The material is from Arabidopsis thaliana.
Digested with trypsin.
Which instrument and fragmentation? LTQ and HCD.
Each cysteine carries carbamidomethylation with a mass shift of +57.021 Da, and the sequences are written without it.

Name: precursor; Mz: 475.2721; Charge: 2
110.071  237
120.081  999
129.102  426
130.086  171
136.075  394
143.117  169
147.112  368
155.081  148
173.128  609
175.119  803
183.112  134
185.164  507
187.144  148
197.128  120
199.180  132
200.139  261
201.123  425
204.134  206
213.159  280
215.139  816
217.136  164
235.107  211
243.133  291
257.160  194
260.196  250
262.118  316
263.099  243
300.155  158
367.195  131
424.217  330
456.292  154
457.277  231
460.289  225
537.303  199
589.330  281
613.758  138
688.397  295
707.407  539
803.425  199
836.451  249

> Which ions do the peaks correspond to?
129.102 y1-H2O
130.086 y1-NH3
136.075 Y immonium
147.112 y1
204.134 y2
215.139 a2
243.133 b2
300.155 b3
367.195 y3
424.217 y4
537.303 y5
707.407 y7
803.425 b8
836.451 y8

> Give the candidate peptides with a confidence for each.
IEGLLGYGK
P(correct): 0.99

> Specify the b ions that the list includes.
b2, b3 and b8.